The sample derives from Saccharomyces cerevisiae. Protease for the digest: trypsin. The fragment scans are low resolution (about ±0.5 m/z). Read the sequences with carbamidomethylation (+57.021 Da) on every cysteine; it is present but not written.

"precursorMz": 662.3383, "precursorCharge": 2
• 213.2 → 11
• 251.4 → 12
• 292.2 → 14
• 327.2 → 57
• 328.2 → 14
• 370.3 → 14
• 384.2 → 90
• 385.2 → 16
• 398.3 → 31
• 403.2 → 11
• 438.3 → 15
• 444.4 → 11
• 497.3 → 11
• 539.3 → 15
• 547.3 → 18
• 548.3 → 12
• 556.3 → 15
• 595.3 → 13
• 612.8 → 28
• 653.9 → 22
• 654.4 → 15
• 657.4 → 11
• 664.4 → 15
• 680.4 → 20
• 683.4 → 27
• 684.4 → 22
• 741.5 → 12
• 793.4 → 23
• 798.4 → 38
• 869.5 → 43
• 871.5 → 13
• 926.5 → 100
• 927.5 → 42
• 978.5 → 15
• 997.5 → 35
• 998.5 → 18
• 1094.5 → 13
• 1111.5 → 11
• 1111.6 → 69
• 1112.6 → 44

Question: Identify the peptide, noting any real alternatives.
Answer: VINAGADWLHID, probability 99%

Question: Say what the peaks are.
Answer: 213.2 -> b2; 327.2 -> b3; 370.3 -> a4; 384.2 -> y3; 385.2 -> y3 13C; 398.3 -> b4; 438.3 -> b5-NH3; 497.3 -> y4; 539.3 -> b10 2+; 547.3 -> y10-H2O 2+; 556.3 -> y10 2+; 612.8 -> y11 2+; 683.4 -> y5; 798.4 -> y6; 869.5 -> y7; 926.5 -> y8; 927.5 -> y8 13C; 997.5 -> y9; 998.5 -> y9 13C; 1094.5 -> y10-NH3; 1111.6 -> y10; 1112.6 -> y10 13C

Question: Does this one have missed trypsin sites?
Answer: Count: 0.

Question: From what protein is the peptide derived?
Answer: Ribulose-phosphate 3-epimerase (RPE1, P46969), residues 25 to 36.

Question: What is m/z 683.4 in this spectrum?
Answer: The m/z 683.4 peak is y5, meaning the last 5 residues (WLHID), charge 1+.